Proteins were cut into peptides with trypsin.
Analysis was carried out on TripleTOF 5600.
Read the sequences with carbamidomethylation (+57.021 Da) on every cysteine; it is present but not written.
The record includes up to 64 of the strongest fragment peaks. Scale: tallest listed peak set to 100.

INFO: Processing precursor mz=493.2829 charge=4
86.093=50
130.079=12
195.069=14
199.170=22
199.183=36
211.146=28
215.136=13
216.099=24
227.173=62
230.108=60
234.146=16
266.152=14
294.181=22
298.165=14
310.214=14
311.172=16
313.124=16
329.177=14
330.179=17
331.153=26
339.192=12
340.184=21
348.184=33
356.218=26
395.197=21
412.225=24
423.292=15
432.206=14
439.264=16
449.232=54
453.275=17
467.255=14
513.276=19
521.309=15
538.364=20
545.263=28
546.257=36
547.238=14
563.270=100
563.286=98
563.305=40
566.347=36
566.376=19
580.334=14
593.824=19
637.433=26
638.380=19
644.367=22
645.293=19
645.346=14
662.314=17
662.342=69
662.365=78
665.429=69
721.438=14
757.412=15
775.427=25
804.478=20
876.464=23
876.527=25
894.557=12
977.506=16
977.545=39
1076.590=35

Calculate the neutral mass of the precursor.
Neutral mass: 1969.102 Da; formula: (m/z − 1.00728) × 4.

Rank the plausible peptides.
LLEPLVTQVTTLVNTNSK - 0.95

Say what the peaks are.
86.09: imm(L/I)
199.18: a2
215.14: TL internal
216.10: NT internal
227.17: b2
234.15: y2
330.18: y3-H2O
340.18: LEP internal
348.18: y3
356.22: b3
432.21: y4-NH3
449.23: y4
453.28: b4
545.26: y5-H2O
546.26: y5-NH3
563.29: y5
566.35: b5
593.82: y11-H2O++
638.38: PLVTQV internal
662.34: y6
665.43: b6
757.41: y7-H2O
775.43: y7
876.46: y8
876.53: b8-H2O
977.55: y9
1076.59: y10

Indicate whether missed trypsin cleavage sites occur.
No site was missed.